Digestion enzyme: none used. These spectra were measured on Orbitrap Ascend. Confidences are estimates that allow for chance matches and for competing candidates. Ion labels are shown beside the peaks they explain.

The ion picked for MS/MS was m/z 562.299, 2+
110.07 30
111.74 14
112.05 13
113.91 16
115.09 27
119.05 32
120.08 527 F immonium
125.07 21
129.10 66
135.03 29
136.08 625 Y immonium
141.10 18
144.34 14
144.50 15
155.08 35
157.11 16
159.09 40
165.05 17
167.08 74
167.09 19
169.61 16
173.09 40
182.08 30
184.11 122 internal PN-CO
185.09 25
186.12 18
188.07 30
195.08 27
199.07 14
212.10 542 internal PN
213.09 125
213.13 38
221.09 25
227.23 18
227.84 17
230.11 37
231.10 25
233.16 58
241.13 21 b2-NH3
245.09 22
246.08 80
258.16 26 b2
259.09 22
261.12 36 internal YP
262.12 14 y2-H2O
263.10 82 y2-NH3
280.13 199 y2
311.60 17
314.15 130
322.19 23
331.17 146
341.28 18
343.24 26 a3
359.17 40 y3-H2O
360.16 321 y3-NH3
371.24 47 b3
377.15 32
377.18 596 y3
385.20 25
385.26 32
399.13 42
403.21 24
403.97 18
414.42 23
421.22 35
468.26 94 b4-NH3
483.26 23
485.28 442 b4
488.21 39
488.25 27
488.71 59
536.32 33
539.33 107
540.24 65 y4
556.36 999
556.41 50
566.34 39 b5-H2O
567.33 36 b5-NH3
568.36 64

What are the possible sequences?
RTINVYPNF (confidence 99%)